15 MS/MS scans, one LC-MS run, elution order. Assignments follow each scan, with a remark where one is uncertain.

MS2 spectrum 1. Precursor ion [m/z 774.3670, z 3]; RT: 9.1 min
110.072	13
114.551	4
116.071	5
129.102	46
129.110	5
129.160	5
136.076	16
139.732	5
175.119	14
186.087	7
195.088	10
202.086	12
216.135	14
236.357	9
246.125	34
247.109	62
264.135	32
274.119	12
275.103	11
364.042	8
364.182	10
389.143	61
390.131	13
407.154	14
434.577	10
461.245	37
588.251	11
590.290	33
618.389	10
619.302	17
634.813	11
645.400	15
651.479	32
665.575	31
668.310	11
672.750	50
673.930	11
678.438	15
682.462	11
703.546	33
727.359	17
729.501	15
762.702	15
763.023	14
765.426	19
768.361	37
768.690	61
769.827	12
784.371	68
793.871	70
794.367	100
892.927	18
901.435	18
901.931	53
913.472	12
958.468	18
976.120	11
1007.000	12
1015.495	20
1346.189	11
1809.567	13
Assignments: y1+ +R at 175.12 | y4+ +TQG at 461.25 | y5+ +E at 590.29 | y6+ +H at 727.36 | y6++ at 364.18 | y7+ +G at 784.37 | y14++ at 793.87 | y16++ +SK at 901.44 | y18++ +DI at 1015.50 | b3+ +QYD at 407.15 | y12-NH3++ at 668.31 | y16-NH3++ at 892.93 | b2-H2O+ at 274.12 | b2-NH3+ at 275.10 | b3-H2O+ at 389.14 | b3-NH3+ at 390.13 | a2+ at 264.14 | precursor-H2O+++ at 768.36 | precursor-NH3+++ at 768.69 | QG internal at 186.09 | GH internal at 195.09 | SK internal at 216.14 | immonium H at 110.07 | immonium Y at 136.08 | y14++ 13C at 794.37
ID: QYDISKPHDTTTKGHETQGR + a sodium ion in place of a proton (+21.982 Da) (site open) (about even, 40%)

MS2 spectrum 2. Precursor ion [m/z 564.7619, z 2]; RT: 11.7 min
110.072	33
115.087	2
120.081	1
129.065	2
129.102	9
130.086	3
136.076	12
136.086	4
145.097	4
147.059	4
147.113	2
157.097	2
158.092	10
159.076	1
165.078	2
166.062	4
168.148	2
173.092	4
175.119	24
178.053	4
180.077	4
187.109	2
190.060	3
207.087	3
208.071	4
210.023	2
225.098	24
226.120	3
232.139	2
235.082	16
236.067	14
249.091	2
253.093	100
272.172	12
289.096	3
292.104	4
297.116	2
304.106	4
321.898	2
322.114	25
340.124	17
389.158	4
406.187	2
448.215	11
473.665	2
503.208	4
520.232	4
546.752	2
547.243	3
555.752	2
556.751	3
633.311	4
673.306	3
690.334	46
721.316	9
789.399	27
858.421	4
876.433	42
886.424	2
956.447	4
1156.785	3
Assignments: y1+ +R at 175.12 | y2+ +G at 232.14 | y3+ +C(pam) at 406.19 | y4+ +N at 520.23 | y5+ +L at 633.31 | y6+ +G at 690.33 | y7+ +V at 789.40 | y8+ +S at 876.43 | b2+ +DH at 253.09 | b3+ +S at 340.12 | y1-NH3+ at 158.09 | y3-NH3+ at 389.16 | y4-NH3+ at 503.21 | y6-NH3+ at 673.31 | y8-H2O+ at 858.42 | b2-H2O+ at 235.08 | b3-H2O+ at 322.11 | a2+ at 225.10 | precursor-H2O++ at 555.75 | VG-CO internal at 129.10 | VG internal at 157.10 | SV internal at 187.11 | NC(pam) internal at 289.10 | immonium H at 110.07
ID: DHSVGLNC(pam)GR (highly likely, 90%)
Calculated monoisotopic mass: 1127.5142 Da
Mass error: -4.4 ppm
Explained intensity: 73%
Order not fixed by the main ion series: D1-H2

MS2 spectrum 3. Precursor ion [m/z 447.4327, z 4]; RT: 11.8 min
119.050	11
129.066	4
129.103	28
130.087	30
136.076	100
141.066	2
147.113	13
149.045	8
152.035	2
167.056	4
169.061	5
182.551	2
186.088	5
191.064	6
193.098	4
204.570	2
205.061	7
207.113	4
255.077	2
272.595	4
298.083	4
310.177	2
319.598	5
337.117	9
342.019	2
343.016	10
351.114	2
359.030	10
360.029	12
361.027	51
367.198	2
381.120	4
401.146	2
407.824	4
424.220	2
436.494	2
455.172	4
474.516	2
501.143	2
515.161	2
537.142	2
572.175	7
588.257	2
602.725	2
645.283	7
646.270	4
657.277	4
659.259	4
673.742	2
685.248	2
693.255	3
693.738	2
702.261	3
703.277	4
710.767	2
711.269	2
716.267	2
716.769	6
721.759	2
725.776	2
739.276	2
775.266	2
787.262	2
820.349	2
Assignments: y1+ +K at 147.11 | y2+ +Y at 310.18 | y3+ +G at 367.20 | y4+ +G at 424.22 | b2+ +GQ at 186.09 | b14++ at 710.77 | b15++ +G at 739.28 | y1-H2O+ at 129.10 | y1-NH3+ at 130.09 | b2-NH3+ at 169.06 | b13-NH3++ at 673.74 | immonium Y at 136.08 | b14++ 13C at 711.27
ID: GQGQYEGDRGYGGGGYK, carrying a calcium ion in place of two protons (+37.947 Da) at an undetermined site (about even, 40%)

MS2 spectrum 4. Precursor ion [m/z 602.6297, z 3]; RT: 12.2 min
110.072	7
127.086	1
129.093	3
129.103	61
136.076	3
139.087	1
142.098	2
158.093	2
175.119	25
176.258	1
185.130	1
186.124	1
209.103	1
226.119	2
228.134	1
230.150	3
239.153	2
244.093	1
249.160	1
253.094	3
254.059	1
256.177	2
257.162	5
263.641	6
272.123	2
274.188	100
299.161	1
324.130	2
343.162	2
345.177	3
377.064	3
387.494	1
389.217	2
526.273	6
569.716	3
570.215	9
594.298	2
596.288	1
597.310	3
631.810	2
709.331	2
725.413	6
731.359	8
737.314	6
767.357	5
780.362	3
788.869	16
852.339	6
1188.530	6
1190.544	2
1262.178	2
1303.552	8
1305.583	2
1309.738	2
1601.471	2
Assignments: y1+ +R at 175.12 | y2+ +V at 274.19 | y3+ +D at 389.22 | y4+ +H at 526.27 | y4++ at 263.64 | y5+ +A at 597.31 | y5++ at 299.16 | y6+ +K at 725.41 | y13++ at 731.36 | y14++ +D at 788.87 | b2+ +TK at 230.15 | b3+ +D at 345.18 | b13++ at 709.33 | y1-NH3+ at 158.09 | y2-H2O+ at 256.18 | y2-NH3+ at 257.16 | y10-H2O++ at 594.30 | y14-NH3++ at 780.36 | b7-NH3++ at 343.16 | b11-H2O++ at 596.29 | b12-H2O++ at 631.81 | AH internal at 209.10 | DAG internal at 244.09 | HD internal at 253.09 | AHD internal at 324.13 | immonium H at 110.07
ID: TKDAGQTIEDKAHDVR, carrying a sodium ion in place of a proton (+21.982 Da) at an undetermined site (highly likely, 90%)
Protein's organism: Arabidopsis thaliana

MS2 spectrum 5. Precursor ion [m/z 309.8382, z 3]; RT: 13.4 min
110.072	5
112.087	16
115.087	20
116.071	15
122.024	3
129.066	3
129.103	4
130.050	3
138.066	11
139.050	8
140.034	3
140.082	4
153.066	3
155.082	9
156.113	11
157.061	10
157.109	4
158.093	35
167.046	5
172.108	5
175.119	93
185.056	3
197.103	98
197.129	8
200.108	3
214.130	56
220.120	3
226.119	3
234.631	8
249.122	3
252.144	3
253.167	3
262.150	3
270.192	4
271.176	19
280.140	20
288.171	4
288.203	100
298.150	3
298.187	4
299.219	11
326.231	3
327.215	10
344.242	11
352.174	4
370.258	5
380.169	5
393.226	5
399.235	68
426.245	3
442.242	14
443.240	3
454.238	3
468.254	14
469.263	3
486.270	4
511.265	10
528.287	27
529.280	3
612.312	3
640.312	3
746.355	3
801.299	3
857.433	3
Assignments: y1+ +R at 175.12 | y2+ +L at 288.20 | y3+ +E(-h2o) at 399.24 | y4+ +S at 486.27 | b2+ +GR at 214.13 | b3+ +L at 327.22 | b4+ +D at 442.24 | b5+ +S at 529.28 | b6+ +E(-h2o) at 640.31 | y1-H2O+ at 157.11 | y1-NH3+ at 158.09 | y2-H2O+ at 270.19 | y2-NH3+ at 271.18 | y4-H2O+ at 468.25 | y4-H2O++ at 234.63 | b2-NH3+ at 197.10 | b5-H2O+ at 511.27 | a3+ at 299.22 | a6+ at 612.31 | immonium R-NH3 at 112.09
ID: GRLDSE(-h2o)LR (more likely than not, 75%) or GRLDS(-h2o)ELR (less likely, 15%)

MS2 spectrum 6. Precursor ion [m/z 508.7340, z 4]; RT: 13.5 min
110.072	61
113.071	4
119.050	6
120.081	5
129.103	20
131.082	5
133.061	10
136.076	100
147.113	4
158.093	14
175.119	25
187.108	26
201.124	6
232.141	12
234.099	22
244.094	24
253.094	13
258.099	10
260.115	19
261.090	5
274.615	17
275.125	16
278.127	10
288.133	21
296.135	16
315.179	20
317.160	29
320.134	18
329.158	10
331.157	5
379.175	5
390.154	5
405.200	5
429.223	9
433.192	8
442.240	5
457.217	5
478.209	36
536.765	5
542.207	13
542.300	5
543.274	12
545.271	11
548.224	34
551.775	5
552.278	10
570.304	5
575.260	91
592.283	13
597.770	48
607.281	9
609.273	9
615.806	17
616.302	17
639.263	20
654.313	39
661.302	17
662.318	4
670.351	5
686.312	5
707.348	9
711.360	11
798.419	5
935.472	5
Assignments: y1+ +R at 175.12 | y2+ +G at 232.14 | y3+ +M(ox) at 379.18 | y4+ +M(diox) at 542.21 | y5+ +P at 639.26 | y5++ at 320.13 | y11++ at 686.31 | b3+ +GTH at 296.14 | b4+ +H at 433.19 | b5+ +D at 548.22 | b5++ at 274.62 | b6+ +I at 661.30 | b6++ at 331.16 | b10++ at 551.78 | b11++ +Q at 615.81 | y1-NH3+ at 158.09 | y3-CH4SO+ at 315.18 | y4-CH4SO+ at 478.21 | y5-CH4SO+ at 575.26 | y5-CH4SO++ at 288.13 | y11-CH4SO++ at 654.31 | b3-H2O+ at 278.13 | a2+ at 131.08 | a4+ at 405.20 | GRD internal at 329.16 | HHD internal at 390.15 | IGRD internal at 442.24 | GRDQ internal at 457.22 | immonium H at 110.07 | immonium Y at 136.08 | b11++ 13C at 616.30
ID: GTHHDIIGRDQYPM(diox)M(ox)GR (highly likely, 90%)
Calculated monoisotopic mass: 2030.9051 Da
Mass error: +0.9 ppm
Explained intensity: 63%
Order not fixed by the main ion series: G1-H3, I7-D10

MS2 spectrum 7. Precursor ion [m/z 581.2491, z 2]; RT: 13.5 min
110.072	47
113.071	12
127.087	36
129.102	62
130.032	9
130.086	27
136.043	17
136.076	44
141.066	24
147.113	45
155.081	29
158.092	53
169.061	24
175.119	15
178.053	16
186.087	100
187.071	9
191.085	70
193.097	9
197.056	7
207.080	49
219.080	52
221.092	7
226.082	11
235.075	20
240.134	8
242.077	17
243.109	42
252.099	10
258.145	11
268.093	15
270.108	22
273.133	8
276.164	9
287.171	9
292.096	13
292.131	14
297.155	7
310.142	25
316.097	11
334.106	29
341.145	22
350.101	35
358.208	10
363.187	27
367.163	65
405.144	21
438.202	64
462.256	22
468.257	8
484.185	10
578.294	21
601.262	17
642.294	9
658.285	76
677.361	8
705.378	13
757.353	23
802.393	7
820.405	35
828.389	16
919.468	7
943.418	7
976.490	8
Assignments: y1+ +K at 147.11 | y2+ +M(diox) at 310.14 | y3+ +G at 367.16 | y4+ +A at 438.20 | y5+ +Y at 601.26 | y6+ +G at 658.29 | y7+ +V at 757.35 | y8+ +A at 828.39 | y9+ +D at 943.42 | b2+ +M(ox)A at 219.08 | b3+ +D at 334.11 | b4+ +A at 405.14 | y1-H2O+ at 129.10 | y1-NH3+ at 130.09 | y2-H2O+ at 292.13 | b2-CH4SO+ at 155.08 | b3-CH4SO+ at 270.11 | b3-H2O+ at 316.10 | b4-CH4SO+ at 341.15 | a2+ at 191.09 | AGM(diox) internal at 292.10 | immonium Y at 136.08
ID: M(ox)ADAVGYAGM(diox)K (highly likely, 90%)
Calculated monoisotopic mass: 1160.4842 Da
Mass error: -0.5 ppm
Explained intensity: 48%
Protein's organism: Arabidopsis thaliana
Order not fixed by the main ion series: M1-A2

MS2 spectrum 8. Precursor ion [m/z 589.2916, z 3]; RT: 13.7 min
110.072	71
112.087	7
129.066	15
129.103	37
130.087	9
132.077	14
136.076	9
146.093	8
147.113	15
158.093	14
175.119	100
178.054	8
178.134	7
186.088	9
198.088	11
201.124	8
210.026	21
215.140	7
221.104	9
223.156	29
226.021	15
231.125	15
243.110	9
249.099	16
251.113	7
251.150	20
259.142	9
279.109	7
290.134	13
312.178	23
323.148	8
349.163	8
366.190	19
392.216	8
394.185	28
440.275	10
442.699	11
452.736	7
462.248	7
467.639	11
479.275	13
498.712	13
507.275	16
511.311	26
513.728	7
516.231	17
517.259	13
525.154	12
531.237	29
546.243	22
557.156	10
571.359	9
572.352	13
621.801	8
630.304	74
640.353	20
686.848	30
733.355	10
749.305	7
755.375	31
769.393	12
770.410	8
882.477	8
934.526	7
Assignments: y1+ +R at 175.12 | y2+ +H at 312.18 | y3+ +K at 440.28 | y4+ +A at 511.31 | y5+ +E at 640.35 | y6+ +E at 769.39 | y7+ +L at 882.48 | y8++ +E(na) at 517.26 | y10++ +PE at 630.30 | y11++ +I at 686.85 | y12++ +H at 755.38 | b2+ +AG at 129.07 | b4+ +QH at 394.19 | b5+ +I at 507.28 | b8++ +PEE(na) at 442.70 | y1-NH3+ at 158.09 | a4+ at 366.19 | a5+ at 479.28 | GQ internal at 186.09 | HI-CO internal at 223.16 | HI internal at 251.15 | GQH internal at 323.15 | immonium H at 110.07 | immonium R-NH3 at 112.09
ID: AGQHIPEELEEAKHR + a sodium ion in place of a proton (+21.982 Da) (site open) (highly likely, 90%)
Protein's organism: Arabidopsis thaliana

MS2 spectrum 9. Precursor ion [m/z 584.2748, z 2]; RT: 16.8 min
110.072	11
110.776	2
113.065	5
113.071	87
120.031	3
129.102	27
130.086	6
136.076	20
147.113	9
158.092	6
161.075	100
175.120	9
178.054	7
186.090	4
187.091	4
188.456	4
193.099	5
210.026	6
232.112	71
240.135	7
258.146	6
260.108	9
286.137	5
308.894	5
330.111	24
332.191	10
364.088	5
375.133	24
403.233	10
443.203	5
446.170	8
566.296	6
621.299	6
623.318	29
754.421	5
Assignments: y1+ +K at 147.11 | y3+ +GQ at 332.19 | y4+ +A at 403.23 | y5+ +Y at 566.30 | y6+ +G at 623.32 | b2+ +(cam)-MA at 260.11 | b3+ +D at 375.13 | b4+ +A at 446.17 | y1-H2O+ at 129.10 | y1-NH3+ at 130.09 | y2-NH3+ at 258.15 | a1+ at 161.08 | a2+ at 232.11 | GQ-CO internal at 158.09 | GQ internal at 186.09 | immonium Y at 136.08
ID: (cam)-MADAVGYAGQK (more likely than not, 65%) or M(cam)ADAVGYAGQK (less likely, 5%)

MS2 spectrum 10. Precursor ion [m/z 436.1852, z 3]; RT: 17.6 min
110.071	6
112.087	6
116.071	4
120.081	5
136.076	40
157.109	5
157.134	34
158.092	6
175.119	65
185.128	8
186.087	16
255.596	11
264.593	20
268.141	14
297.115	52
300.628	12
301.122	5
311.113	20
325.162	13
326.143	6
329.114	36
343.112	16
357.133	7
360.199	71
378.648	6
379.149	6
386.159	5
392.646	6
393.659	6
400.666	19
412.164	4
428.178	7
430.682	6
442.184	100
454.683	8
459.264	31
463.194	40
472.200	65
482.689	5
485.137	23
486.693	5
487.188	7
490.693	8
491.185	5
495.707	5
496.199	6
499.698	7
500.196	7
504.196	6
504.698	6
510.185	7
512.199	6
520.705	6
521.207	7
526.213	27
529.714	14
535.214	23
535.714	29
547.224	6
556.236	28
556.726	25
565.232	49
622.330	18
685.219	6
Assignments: y1+ +R at 175.12 | y3+ +GQ at 360.20 | y4+ +V at 459.26 | y5+ +Y at 622.33 | y7++ +AE(ca) at 430.68 | y8++ +M(ox) at 504.20 | b2+ +LA at 185.13 | b6+ at 685.22 | y1-H2O+ at 157.11 | y1-NH3+ at 158.09 | y6-H2O++ at 386.16 | y8-CH4SO++ at 472.20 | a2+ at 157.13 | immonium R-NH3 at 112.09 | immonium Y at 136.08 | y8++ 13C at 504.70
ID: LADM(ox)AEYVGQR plus a calcium ion in place of two protons (+37.947 Da), site not determined (highly likely, 90%)
Protein's organism: Arabidopsis thaliana

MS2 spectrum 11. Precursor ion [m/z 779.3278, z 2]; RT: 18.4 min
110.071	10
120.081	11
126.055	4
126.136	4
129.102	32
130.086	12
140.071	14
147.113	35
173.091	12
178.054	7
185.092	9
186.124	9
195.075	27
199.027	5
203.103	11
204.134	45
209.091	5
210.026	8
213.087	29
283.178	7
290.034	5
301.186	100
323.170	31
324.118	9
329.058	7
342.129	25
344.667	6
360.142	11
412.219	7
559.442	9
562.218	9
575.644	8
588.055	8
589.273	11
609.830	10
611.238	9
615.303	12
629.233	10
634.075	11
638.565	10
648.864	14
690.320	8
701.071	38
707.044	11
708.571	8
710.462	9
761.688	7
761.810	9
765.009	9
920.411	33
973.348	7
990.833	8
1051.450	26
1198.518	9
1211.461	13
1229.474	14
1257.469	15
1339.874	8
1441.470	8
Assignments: y1+ +K at 147.11 | y2+ +G at 204.13 | y3+ +P at 301.19 | y5+ +HE(na) at 589.27 | y6+ +T at 690.32 | y8+ +TE at 920.41 | y9+ +M at 1051.45 | y10+ +F at 1198.52 | b3+ +ETE at 360.14 | b10+ at 1257.47 | b10++ at 629.23 | y1-H2O+ at 129.10 | y1-NH3+ at 130.09 | y2-H2O+ at 186.12 | y3-H2O+ at 283.18 | b2-H2O+ at 213.09 | b3-H2O+ at 342.13 | a2+ at 203.10 | a10+ at 1229.47 | immonium H at 110.07 | immonium F at 120.08
ID: ETEFMTETHEPGK, carrying a sodium ion in place of a proton (+21.982 Da) at an undetermined site (highly likely, 90%)
Protein's organism: Arabidopsis thaliana

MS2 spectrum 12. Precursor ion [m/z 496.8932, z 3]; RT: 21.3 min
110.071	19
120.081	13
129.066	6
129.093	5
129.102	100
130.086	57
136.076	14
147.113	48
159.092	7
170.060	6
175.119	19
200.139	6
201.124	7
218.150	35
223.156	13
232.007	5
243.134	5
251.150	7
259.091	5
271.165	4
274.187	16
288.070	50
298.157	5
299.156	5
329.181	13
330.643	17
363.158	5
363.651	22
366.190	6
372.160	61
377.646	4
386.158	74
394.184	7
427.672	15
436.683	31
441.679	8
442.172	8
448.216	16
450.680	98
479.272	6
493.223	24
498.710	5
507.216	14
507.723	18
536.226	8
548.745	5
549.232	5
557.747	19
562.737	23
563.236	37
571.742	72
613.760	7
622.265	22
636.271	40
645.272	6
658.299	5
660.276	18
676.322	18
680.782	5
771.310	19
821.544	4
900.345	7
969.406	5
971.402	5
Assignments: y1+ +K at 147.11 | y2+ +A at 218.15 | b2+ +AG at 129.07 | b4+ +QH at 394.18 | b7+ +IPE(ca) at 771.31 | b7++ at 386.16 | b8+ +E at 900.35 | b8++ at 450.68 | b9++ +L at 507.22 | b10++ +E at 571.74 | b11++ +E at 636.27 | y1-H2O+ at 129.10 | y1-NH3+ at 130.09 | y2-H2O+ at 200.14 | y2-NH3+ at 201.12 | y3-H2O+ at 329.18 | b7-NH3++ at 377.65 | b8-H2O++ at 441.68 | b8-NH3++ at 442.17 | b9-NH3++ at 498.71 | b10-H2O++ at 562.74 | b10-NH3++ at 563.24 | a4+ at 366.19 | HI-CO internal at 223.16 | EL internal at 243.13 | HI internal at 251.15 | EE internal at 259.09 | immonium H at 110.07
ID: AGQHIPEELEEAK + a calcium ion in place of two protons (+37.947 Da) (site open) (highly likely, 90%)
Protein's organism: Arabidopsis thaliana

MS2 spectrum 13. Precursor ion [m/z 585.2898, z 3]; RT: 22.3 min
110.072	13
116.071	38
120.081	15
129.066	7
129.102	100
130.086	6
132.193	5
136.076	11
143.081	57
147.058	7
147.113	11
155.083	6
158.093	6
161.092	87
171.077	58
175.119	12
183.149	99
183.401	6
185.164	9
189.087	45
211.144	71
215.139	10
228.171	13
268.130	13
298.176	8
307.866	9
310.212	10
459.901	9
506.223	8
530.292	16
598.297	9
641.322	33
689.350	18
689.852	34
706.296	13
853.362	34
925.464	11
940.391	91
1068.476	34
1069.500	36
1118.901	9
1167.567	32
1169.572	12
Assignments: y5+ at 706.30 | y6+ +F at 853.36 | y7+ +S at 940.39 | y8+ +K at 1068.48 | y9+ +V at 1167.57 | y11++ +PI at 689.35 | b2+ +TS at 189.09 | b2-H2O+ at 171.08 | a2+ at 161.09 | SPI internal at 298.18 | PIV internal at 310.21 | immonium F at 120.08
ID: TSTSPIVKSFNR(me)NEC(cam) (about even, 45%) or TSTSPIVKSFNRNE(me)C(cam) (about even, 40%)

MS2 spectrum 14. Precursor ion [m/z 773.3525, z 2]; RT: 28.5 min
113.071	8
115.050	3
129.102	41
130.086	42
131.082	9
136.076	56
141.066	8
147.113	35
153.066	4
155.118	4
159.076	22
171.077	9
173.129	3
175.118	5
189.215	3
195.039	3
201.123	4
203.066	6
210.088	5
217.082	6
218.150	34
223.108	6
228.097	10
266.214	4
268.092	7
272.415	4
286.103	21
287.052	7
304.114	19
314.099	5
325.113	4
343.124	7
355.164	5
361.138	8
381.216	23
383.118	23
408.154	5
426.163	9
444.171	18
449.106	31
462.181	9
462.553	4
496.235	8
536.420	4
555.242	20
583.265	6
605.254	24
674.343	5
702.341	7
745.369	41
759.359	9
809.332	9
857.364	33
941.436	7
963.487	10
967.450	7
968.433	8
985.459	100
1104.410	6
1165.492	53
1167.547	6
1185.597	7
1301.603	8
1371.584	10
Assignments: y1+ +K at 147.11 | y2+ +A at 218.15 | y3+ +Y at 381.22 | y4+ +D at 496.24 | y8+ at 985.46 | y10+ +TV at 1185.60 | b2+ +GT at 159.08 | b4+ +SD at 361.14 | b5+ +T at 462.18 | b8+ +VPE(na) at 809.33 | b11+ +QLD at 1165.49 | y1-H2O+ at 129.10 | y1-NH3+ at 130.09 | y2-NH3+ at 201.12 | y8-H2O+ at 967.45 | y8-NH3+ at 968.43 | y10-H2O+ at 1167.55 | b2-H2O+ at 141.07 | b3-H2O+ at 228.10 | b4-H2O+ at 343.12 | b5-H2O+ at 444.17 | a2+ at 131.08 | SD internal at 203.07 | DT internal at 217.08 | TSD-H2O internal at 286.10 | TSD internal at 304.11 | PE(na)QLD internal at 605.25 | immonium Y at 136.08
ID: GTSDTVPEQLDYAK + a sodium ion in place of a proton (+21.982 Da) (site open) (highly likely, 90%)
Protein's organism: Arabidopsis thaliana

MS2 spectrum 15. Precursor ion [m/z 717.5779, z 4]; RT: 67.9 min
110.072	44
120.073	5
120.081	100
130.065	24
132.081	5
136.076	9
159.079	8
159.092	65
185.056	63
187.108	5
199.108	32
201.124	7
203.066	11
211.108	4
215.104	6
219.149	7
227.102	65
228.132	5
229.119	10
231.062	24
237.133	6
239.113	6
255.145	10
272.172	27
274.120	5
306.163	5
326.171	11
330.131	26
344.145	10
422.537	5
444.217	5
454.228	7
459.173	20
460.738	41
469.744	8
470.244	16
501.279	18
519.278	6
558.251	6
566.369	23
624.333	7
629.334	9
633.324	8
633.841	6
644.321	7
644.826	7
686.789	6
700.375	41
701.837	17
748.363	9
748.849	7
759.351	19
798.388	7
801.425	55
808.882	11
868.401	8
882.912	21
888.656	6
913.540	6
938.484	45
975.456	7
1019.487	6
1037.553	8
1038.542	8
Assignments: y2+ +PR at 272.17 | y4+ +TQ at 501.28 | y5+ +Q at 629.33 | y6+ +A at 700.38 | y7+ +T at 801.43 | y8+ +H at 938.48 | y8++ at 469.74 | y9+ +V at 1037.55 | y9++ at 519.28 | y11++ +VE at 633.32 | y12++ +D(na) at 701.84 | y13++ +D at 759.35 | y14++ +V at 808.88 | y16++ +WF at 975.46 | b2+ +DD at 231.06 | y2-NH3+ at 255.15 | y5-H2O++ at 306.16 | y8-H2O++ at 460.74 | y11-H2O++ at 624.33 | a2+ at 203.07 | VD-CO internal at 187.11 | PE-CO internal at 199.11 | EV-CO internal at 201.12 | EV-H2O internal at 211.11 | VD internal at 215.10 | PE internal at 227.10 | VQ internal at 228.13 | EV internal at 229.12 | VH internal at 237.13 | HT internal at 239.11 | SW internal at 274.12 | PEV internal at 326.17 | PEVQ internal at 454.23 | immonium H at 110.07 | immonium F at 120.08 | immonium W at 159.09
ID: DDPEVQFSWFVDDVEVHTAQTQPR, carrying a sodium ion in place of a proton (+21.982 Da) at an undetermined site (highly likely, 90%)

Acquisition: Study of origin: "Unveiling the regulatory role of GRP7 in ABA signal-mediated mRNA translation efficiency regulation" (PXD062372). The sample derives from Arabidopsis thaliana. The study examines how abscisic acid signalling regulates mRNA translation efficiency in Arabidopsis through the RNA-binding proteins GRP7 and GRP8. In this proteomics part, FLAG-tagged ribosomal protein eL18 was immunoprecipitated from transgenic seedlings to identify ribosome-associated proteins, with wild-type Col-0 seedlings as the negative control. Sample details: material: seedlings, 3 days old; strain: Col-0; genotype: wild type (no FLAG tag); extract: anti-FLAG immunoprecipitate; method: in-gel digest, nanoLC-MS/MS Q Exactive. The digestion used trypsin. Fragmented using HCD.